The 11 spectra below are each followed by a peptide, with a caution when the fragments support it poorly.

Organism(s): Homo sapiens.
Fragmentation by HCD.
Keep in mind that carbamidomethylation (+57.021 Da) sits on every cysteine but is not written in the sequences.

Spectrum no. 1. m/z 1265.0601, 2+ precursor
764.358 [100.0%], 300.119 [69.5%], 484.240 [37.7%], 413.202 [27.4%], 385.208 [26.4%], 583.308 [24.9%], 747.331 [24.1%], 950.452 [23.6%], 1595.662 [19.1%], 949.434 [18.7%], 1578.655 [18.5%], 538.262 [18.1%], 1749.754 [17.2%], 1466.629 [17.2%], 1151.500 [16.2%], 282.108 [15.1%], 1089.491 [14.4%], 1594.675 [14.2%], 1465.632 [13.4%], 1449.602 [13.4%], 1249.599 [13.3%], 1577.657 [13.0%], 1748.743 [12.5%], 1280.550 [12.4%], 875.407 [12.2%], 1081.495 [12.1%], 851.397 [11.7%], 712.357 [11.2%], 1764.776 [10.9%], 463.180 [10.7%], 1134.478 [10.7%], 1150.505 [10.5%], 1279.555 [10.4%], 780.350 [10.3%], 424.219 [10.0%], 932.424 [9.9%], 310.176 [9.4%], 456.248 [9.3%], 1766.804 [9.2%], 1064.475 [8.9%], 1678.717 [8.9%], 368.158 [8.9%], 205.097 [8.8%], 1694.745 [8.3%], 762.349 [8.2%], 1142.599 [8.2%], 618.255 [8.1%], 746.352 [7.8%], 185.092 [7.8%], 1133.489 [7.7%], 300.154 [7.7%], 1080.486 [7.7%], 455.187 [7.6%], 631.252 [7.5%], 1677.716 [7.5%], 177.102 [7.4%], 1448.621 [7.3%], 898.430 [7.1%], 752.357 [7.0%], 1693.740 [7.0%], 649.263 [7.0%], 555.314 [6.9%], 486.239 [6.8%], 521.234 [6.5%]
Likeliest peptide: [Acetyl]-FYPSDIAVEWESNGQPENNYK
Estimated confidence: confident, 99%
Theoretical neutral mass: 2528.1132 Da | Matched intensity: 63% | Residues whose order the peaks leave open: F1-I6, G14-Q15, P16-E17, Y20-K21
Identified fragments: 764.36 is y6, 300.12 is internal-PSD, 484.24 is internal-PSDIA, 413.20 is internal-PSDI, 583.31 is internal-PSDIAV, 747.33 is b6-H2O, 949.43 is y8, 1578.66 is y13-NH3 M+1, 538.26 is y4, 1749.75 is b15-NH3 M+1, 1466.63 is b12, 282.11 is internal-PSD-H2O, 1594.68 is y13, 1465.63 is y12, 1577.66 is y13-NH3, 1748.74 is b15-NH3, 1280.55 is y11 M+1, 1764.78 is y15, 463.18 is internal-YPSD, 1150.51 is y10, 1279.56 is y11, 424.22 is y3, 310.18 is y2, 1694.75 is y14 M+1, 618.26 is internal-PENNY, 746.35 is y6-H2O, 1133.49 is y10-NH3, 300.15 is internal-DIA, 1080.49 is y19-NH3 2+, 455.19 is internal-PENN, 1448.62 is b12-H2O, 1693.74 is y14, 521.23 is y4-NH3

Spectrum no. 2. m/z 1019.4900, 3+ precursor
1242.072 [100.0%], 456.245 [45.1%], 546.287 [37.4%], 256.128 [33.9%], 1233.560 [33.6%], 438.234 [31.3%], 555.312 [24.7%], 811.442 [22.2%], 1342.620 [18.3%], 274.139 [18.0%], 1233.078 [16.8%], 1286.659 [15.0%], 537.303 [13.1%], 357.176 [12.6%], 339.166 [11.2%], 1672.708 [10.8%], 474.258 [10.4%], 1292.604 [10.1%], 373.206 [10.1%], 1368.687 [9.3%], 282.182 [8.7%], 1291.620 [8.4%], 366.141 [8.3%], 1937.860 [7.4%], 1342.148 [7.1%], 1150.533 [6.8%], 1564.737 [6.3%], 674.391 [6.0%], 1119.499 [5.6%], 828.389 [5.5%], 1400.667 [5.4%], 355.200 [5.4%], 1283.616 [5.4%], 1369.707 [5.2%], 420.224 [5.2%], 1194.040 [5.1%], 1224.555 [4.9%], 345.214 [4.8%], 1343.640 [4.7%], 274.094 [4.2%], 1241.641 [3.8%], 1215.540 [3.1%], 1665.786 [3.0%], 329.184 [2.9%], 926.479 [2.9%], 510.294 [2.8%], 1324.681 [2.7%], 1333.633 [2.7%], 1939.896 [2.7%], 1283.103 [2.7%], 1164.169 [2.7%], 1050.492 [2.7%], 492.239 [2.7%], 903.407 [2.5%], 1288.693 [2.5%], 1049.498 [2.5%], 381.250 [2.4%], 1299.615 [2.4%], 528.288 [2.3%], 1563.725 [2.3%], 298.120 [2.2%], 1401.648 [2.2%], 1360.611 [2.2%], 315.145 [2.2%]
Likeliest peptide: SSVVTVPSSNFGTQTYTCNVDHKPSNTK as its M+1 isotope
Estimated confidence: probable, 90%
Theoretical neutral mass: 3054.4353 Da | Matched intensity: 62% | Residues whose order the peaks leave open: S1-V3, P7-N10, F11-T15, C18-V20, P24-K28
Identified fragments: 1242.07 is y22 2+, 456.25 is b5-H2O, 546.29 is y5, 256.13 is b3-H2O, 1233.56 is y22-NH3 2+, 555.31 is b6-H2O, 811.44 is y7, 274.14 is b3, 1233.08 is y22-H2O 2+, 474.26 is b5, 373.21 is b4, 1291.62 is y23 2+, 1342.15 is y24 2+, 1564.74 is y13 M+1, 674.39 is y6, 1400.67 is y12, 355.20 is b4-H2O, 345.21 is a4, 329.18 is y6-NH3 2+, 926.48 is y8, 1333.63 is y24-NH3 2+, 1283.10 is y23-NH3 2+, 1049.50 is y18 2+, 1299.62 is y11, 528.29 is y5-H2O, 1563.73 is y13

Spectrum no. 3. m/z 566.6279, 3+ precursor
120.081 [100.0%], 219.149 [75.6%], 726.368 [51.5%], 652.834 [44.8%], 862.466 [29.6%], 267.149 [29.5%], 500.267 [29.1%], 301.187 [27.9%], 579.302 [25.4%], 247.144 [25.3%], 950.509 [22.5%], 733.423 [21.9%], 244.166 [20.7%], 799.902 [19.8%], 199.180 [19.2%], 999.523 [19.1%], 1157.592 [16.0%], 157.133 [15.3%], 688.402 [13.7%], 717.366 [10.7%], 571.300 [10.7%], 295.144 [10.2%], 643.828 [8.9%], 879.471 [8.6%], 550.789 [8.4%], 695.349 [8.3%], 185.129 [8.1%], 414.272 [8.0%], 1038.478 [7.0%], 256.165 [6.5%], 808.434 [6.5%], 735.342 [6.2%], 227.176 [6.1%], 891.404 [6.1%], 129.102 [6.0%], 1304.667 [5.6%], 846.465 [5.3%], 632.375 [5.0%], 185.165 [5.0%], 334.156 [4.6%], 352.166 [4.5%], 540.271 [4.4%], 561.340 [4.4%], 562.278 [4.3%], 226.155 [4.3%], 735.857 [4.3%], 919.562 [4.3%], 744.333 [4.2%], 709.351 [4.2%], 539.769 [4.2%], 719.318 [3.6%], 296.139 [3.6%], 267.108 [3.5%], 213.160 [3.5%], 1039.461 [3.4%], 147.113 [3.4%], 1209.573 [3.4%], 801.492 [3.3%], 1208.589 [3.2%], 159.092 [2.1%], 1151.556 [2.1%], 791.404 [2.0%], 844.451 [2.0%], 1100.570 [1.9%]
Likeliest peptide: VFFFGTHETAFLGPK
Estimated confidence: confident, 99%
Theoretical neutral mass: 1696.8613 Da | Matched intensity: 74% | Residues whose order the peaks leave open: none
Identified fragments: 120.08 is imm F, 219.15 is a2, 726.37 is y13 2+, 652.83 is y12 2+, 862.47 is y8, 267.15 is internal-FF-CO, 500.27 is y9 2+, 301.19 is y3, 579.30 is y11 2+, 247.14 is b2, 733.42 is y7, 244.17 is y2, 799.90 is y14 2+, 999.52 is y9, 1157.59 is y11, 717.37 is y13-H2O 2+, 295.14 is internal-FF, 643.83 is y12-H2O 2+, 550.79 is y10 2+, 414.27 is y4, 129.10 is y1-H2O, 1304.67 is y12, 632.38 is y6, 352.17 is internal-FFG, 561.34 is y5, 226.16 is y2-H2O, 267.11 is internal-HE, 147.11 is y1, 844.45 is y8-H2O, 1100.57 is y10

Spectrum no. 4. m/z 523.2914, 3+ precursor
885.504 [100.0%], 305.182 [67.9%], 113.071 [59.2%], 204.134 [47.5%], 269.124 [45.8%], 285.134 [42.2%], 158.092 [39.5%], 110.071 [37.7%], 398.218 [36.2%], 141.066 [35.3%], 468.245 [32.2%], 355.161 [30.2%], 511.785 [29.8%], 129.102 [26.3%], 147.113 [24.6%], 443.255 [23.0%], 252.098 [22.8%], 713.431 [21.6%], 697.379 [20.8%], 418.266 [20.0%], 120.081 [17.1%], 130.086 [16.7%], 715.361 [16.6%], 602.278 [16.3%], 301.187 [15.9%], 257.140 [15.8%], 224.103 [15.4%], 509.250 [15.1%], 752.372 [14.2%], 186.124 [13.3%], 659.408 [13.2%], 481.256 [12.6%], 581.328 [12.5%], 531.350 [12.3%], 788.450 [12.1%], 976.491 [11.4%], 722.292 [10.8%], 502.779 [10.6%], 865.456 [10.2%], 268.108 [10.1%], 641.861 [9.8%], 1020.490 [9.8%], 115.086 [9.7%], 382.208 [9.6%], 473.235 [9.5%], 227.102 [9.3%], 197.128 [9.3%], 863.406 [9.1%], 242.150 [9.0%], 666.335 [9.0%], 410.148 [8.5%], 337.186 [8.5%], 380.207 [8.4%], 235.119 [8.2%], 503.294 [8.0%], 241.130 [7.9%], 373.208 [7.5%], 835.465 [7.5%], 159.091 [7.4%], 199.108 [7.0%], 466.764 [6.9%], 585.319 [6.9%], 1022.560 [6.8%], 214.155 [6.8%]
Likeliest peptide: R[Deamidated]QIFHPEQLITGK
Estimated confidence: likely, 75%
Other possibilities: RQ[Deamidated]LFHPEQLITGK [unlikely, 20%]
Identified fragments (first sequence): 885.50 is y8, 305.18 is y3, 204.13 is y2, 269.12 is b2-NH3, 285.13 is internal-FH, 110.07 is imm H, 398.22 is internal-IFH, 468.25 is internal-PEQL, 355.16 is internal-PEQ, 511.79 is y9 2+, 129.10 is y1-H2O, 147.11 is y1, 443.26 is y8 2+, 697.38 is y12-NH3 2+, 418.27 is y4, 120.08 is imm F, 130.09 is y1-NH3, 257.14 is internal-FH-CO, 186.12 is y2-H2O, 659.41 is y6, 581.33 is internal-PEQLI, 531.35 is y5, 788.45 is y7, 502.78 is y9-H2O 2+, 641.86 is y11 2+, 1020.49 is b8-NH3, 382.21 is b3-NH3, 227.10 is internal-PE, 242.15 is internal-QI, 666.34 is b5-NH3, 235.12 is internal-HP, 199.11 is internal-PE-CO, 585.32 is y10 2+, 1022.56 is y9, 214.16 is internal-QI-CO

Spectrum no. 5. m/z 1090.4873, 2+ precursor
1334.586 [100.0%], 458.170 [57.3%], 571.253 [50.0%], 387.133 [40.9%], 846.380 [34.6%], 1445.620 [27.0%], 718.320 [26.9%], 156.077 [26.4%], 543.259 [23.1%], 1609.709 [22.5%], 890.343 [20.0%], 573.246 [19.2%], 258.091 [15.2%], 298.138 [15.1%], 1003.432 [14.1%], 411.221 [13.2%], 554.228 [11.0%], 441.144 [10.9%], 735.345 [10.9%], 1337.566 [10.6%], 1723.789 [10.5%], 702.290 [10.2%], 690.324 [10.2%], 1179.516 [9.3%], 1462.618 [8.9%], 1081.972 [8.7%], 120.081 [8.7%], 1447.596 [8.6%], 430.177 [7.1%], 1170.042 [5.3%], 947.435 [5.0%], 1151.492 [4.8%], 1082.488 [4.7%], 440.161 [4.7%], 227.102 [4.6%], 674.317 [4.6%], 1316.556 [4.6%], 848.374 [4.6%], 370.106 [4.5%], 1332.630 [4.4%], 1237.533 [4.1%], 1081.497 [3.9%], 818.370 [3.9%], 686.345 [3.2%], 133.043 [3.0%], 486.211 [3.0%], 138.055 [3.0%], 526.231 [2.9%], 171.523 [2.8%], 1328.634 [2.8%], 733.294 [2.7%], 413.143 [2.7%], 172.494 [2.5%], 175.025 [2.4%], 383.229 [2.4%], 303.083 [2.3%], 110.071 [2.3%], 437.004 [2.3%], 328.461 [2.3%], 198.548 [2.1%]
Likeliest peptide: CPEALFQPSFLGMESCGIH
Estimated confidence: confident, 99%
Theoretical neutral mass: 2178.9537 Da | Matched intensity: 78% | Residues whose order the peaks leave open: C1-P2, S9-F10, G12-M13, C16-I18
Identified fragments: 1334.59 is y12, 458.17 is b4, 571.25 is b5, 387.13 is b3, 846.38 is b7, 1445.62 is y13-NH3, 718.32 is b6, 156.08 is y1, 543.26 is a5, 1609.71 is y14, 890.34 is y8, 573.25 is y5, 258.09 is b2, 298.14 is internal-PEA, 1003.43 is y9, 411.22 is internal-PEAL, 702.29 is y6, 690.32 is a6, 1081.97 is parent-NH3 2+, 120.08 is imm F, 430.18 is a4, 440.16 is b4-H2O, 227.10 is internal-PE, 1237.53 is y11, 686.35 is internal-PEALFQ, 133.04 is a1, 486.21 is y4, 110.07 is imm H

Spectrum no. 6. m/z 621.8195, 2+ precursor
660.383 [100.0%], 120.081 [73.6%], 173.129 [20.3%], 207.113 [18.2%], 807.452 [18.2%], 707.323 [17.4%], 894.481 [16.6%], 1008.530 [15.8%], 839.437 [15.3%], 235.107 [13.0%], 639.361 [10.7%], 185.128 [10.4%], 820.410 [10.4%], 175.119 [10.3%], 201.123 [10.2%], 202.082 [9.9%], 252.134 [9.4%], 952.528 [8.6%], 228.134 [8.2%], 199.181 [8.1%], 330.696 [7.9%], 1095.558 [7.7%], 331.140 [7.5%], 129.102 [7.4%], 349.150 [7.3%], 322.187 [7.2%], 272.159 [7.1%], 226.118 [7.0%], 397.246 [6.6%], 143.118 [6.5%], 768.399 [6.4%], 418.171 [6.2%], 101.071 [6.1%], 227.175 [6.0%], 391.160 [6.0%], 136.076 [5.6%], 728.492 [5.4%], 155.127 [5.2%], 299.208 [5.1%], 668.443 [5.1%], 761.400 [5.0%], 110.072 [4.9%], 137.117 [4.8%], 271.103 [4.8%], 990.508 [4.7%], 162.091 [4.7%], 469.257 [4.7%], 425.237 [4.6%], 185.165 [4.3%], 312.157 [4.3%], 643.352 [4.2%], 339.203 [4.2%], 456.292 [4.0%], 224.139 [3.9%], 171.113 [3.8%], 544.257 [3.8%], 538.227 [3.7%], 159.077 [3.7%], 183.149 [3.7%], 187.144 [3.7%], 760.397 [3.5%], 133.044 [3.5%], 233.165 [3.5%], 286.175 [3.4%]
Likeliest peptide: FSNSFPQIFR
Estimated confidence: confident, 99%
Theoretical neutral mass: 1241.6193 Da | Matched intensity: 55% | Residues whose order the peaks leave open: P6-I8
Identified fragments: 660.38 is y5, 120.08 is imm F, 207.11 is a2, 807.45 is y6, 894.48 is y7, 1008.53 is y8, 235.11 is b2, 175.12 is y1, 202.08 is internal-SN, 330.70 is y5 2+, 1095.56 is y9, 331.14 is b3-H2O, 349.15 is b3, 322.19 is y2, 226.12 is internal-PQ, 418.17 is b4-H2O, 101.07 is imm Q, 990.51 is y8-H2O, 643.35 is y5-NH3, 339.20 is internal-PQI

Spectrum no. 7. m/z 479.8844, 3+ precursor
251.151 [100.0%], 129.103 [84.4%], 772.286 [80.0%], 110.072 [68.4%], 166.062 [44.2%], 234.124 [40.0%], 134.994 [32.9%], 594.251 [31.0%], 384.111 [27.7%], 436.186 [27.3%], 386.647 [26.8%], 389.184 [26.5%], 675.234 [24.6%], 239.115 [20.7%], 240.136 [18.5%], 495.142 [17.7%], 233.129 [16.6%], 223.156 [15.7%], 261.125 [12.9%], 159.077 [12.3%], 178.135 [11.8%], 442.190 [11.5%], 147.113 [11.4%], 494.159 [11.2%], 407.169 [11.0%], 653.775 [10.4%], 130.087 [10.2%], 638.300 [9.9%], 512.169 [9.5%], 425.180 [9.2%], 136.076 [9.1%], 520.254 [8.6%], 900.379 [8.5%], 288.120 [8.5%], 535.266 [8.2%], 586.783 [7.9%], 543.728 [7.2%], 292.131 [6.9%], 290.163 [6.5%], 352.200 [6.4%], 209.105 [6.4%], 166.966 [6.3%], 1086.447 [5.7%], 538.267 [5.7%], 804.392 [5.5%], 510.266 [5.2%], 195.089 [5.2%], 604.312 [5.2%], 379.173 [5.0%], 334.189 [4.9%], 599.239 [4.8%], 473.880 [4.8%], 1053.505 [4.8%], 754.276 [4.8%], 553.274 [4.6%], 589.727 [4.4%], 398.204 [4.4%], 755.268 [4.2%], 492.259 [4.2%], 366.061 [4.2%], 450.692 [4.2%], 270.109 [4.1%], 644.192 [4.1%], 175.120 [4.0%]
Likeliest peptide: LHTGEKPYECGF
Estimated confidence: likely, 75%
Identified fragments: 251.15 is b2, 772.29 is y6, 110.07 is imm H, 594.25 is y10 2+, 675.23 is y5, 223.16 is a2, 442.19 is y7-NH3 2+, 494.16 is y4-H2O, 653.78 is y11-H2O 2+, 512.17 is y4, 136.08 is imm Y, 520.25 is b5-H2O, 900.38 is y7, 543.73 is y9 2+, 352.20 is b3, 1086.45 is y9, 538.27 is b5, 510.27 is a5, 334.19 is b3-H2O, 473.88 is parent-H2O 3+, 754.28 is y6-H2O, 450.69 is y7 2+

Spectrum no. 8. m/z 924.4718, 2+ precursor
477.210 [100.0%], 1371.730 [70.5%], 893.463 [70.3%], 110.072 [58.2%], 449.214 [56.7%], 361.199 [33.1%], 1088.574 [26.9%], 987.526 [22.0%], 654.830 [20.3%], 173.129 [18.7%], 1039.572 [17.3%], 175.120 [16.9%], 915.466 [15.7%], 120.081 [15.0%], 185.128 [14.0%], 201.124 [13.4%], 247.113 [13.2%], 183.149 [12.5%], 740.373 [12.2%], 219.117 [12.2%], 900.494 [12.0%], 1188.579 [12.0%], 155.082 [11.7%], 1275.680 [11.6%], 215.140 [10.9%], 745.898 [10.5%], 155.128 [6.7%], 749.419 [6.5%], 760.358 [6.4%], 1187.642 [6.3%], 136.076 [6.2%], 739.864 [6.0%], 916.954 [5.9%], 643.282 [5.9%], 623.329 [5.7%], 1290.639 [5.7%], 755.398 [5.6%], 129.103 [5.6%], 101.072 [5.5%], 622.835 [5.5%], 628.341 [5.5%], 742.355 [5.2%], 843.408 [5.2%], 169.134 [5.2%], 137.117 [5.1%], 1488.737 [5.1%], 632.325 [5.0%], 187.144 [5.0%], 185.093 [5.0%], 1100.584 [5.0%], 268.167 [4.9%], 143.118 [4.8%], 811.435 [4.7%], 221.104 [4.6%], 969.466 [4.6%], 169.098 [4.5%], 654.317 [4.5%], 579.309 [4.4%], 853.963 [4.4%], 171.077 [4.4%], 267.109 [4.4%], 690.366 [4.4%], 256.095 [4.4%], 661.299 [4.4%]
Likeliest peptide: [Gln->pyro-Glu]-QVEHPSVTSPLTVEWR
Estimated confidence: confident, 99%
Theoretical neutral mass: 1846.9214 Da | Matched intensity: 59% | Residues whose order the peaks leave open: Q1-H4, P5-S6, P10-L11, T12-E14
Identified fragments: 477.21 is b4, 1371.73 is y12, 110.07 is imm H, 449.21 is a4, 361.20 is y2, 1088.57 is y9, 987.53 is y8, 173.13 is internal-VT-CO, 175.12 is y1, 915.47 is parent-H2O 2+, 201.12 is internal-VT, 900.49 is y7, 215.14 is internal-LT, 745.90 is y13-H2O 2+, 760.36 is b7, 1187.64 is y10, 643.28 is b6-H2O, 101.07 is imm Q, 742.36 is b7-H2O, 843.41 is b8-H2O, 187.14 is internal-LT-CO, 185.09 is internal-PS, 267.11 is internal-EH, 690.37 is y5, 661.30 is b6

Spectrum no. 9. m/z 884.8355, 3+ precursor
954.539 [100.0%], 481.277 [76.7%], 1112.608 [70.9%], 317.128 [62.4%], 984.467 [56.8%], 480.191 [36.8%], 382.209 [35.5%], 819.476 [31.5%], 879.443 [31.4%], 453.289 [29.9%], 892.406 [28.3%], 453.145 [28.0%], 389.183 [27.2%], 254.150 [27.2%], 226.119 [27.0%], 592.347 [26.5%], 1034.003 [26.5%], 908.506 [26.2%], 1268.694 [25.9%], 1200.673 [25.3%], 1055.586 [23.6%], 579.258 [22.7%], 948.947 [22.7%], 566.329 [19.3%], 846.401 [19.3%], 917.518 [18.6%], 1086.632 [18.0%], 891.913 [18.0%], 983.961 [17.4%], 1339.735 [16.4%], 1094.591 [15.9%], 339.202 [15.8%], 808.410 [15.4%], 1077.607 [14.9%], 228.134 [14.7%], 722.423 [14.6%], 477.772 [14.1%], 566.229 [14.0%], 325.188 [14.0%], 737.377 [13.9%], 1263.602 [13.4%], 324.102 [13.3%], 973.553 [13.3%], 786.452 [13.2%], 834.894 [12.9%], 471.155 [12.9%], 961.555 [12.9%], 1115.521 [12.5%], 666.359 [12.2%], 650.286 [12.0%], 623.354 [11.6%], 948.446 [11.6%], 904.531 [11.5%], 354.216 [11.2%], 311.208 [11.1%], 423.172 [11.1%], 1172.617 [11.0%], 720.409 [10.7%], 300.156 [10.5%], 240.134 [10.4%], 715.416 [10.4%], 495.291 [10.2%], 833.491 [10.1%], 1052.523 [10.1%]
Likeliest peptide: AGVPGVPGAIPGIGGIAGVGTPAAAAAAAAAAK
Estimated confidence: probable, 90%
Theoretical neutral mass: 2651.4759 Da | Matched intensity: 48% | Residues whose order the peaks leave open: A1-V3, P7-I10, P11-G12, G18-V19, P22-A23, A25-K33
Identified fragments: 954.54 is y12, 481.28 is b6, 1112.61 is y14, 382.21 is b5, 819.48 is b10, 254.15 is internal-GVP, 226.12 is internal-PGA, 908.51 is y23-H2O 2+, 1268.69 is y16, 1200.67 is b15, 1055.59 is y13, 917.52 is y23 2+, 1086.63 is b13, 1339.74 is y17, 1094.59 is y14-H2O, 339.20 is internal-PGAI, 1077.61 is y27-H2O 2+, 228.13 is b3, 477.77 is y12 2+, 325.19 is b4, 973.55 is b12, 786.45 is y10, 354.22 is a5, 240.13 is internal-PAA, 715.42 is y9, 495.29 is internal-PGIGGI

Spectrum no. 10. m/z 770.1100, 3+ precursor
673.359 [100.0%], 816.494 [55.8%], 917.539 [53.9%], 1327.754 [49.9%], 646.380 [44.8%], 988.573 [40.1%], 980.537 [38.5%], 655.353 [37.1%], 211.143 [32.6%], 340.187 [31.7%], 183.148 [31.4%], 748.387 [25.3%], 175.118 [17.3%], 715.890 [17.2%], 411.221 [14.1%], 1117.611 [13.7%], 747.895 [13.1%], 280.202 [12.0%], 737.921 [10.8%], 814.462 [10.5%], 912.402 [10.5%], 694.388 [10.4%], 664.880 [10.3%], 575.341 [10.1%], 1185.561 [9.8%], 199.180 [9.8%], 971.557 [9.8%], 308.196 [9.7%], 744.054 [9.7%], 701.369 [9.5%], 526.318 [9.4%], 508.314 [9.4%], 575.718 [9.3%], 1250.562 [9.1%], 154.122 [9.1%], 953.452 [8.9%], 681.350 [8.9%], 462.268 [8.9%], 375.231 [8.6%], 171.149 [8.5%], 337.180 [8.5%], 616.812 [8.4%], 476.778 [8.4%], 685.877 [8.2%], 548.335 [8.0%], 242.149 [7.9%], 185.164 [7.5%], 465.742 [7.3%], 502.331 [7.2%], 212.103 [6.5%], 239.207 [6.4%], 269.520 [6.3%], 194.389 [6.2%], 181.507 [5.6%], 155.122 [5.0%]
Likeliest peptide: [Acetyl]-KITGTMPPLPLEATGLALSSLR
Estimated confidence: probable, 90%
Theoretical neutral mass: 2307.2872 Da | Matched intensity: 40% | Residues whose order the peaks leave open: K1-L9, P10-L11, G15-L16, S20-L21
Identified fragments: 816.49 is y8, 917.54 is y9, 1327.75 is y13, 646.38 is y6, 988.57 is y10, 340.19 is internal-PLE, 175.12 is y1, 411.22 is internal-PLEA, 1117.61 is y11, 575.34 is y5, 971.56 is y10-NH3, 308.20 is internal-PPL, 462.27 is y4, 375.23 is y3, 242.15 is internal-GLA

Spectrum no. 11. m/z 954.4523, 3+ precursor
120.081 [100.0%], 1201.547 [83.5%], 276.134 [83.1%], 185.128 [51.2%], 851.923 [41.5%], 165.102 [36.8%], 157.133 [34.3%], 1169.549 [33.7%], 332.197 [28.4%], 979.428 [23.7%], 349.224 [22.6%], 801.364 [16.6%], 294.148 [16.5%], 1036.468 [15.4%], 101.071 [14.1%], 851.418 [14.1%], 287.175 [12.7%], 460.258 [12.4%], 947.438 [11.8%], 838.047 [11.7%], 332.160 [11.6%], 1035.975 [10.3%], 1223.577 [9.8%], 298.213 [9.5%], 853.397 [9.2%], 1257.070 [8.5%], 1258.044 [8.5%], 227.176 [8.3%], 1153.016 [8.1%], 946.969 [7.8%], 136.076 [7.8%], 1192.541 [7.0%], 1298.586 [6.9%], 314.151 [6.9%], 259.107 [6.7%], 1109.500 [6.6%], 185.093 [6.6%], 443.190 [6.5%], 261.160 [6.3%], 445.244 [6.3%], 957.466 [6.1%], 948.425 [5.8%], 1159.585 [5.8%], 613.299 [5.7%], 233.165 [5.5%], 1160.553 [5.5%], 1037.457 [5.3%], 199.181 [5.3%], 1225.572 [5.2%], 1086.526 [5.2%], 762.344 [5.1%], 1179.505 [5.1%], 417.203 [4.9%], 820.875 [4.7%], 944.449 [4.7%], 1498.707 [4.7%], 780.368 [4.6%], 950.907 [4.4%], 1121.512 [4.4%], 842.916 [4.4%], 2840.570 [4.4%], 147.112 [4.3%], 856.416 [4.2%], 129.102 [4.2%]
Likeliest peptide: ALFQPSFLGMESCGIHETTFNSIM[Oxidation]K
Estimated confidence: confident, 99%
Theoretical neutral mass: 2860.3234 Da | Matched intensity: 66% | Residues whose order the peaks leave open: A1-L2, M10-E11, S12-I15, T19-I23
Identified fragments: 120.08 is imm F, 1201.55 is y21 2+, 276.13 is internal-FQ, 185.13 is b2, 157.13 is a2, 1169.55 is y21-CH4SO 2+, 332.20 is b3, 979.43 is y17 2+, 294.15 is y2, 1036.47 is y18 2+ M+1, 101.07 is imm Q, 460.26 is b4, 332.16 is internal-PSF, 1035.98 is y18 2+, 1223.58 is y10, 1257.07 is y22-NH3 2+, 1153.02 is y20 2+, 1192.54 is y21-H2O 2+, 314.15 is internal-PSF-H2O, 1109.50 is y19 2+, 185.09 is internal-PS, 261.16 is internal-LF, 445.24 is internal-PSFL, 957.47 is y8, 233.17 is internal-LF-CO, 1086.53 is y9, 820.88 is y14 2+, 950.91 is y16 2+, 147.11 is y1, 856.42 is y7, 129.10 is y1-H2O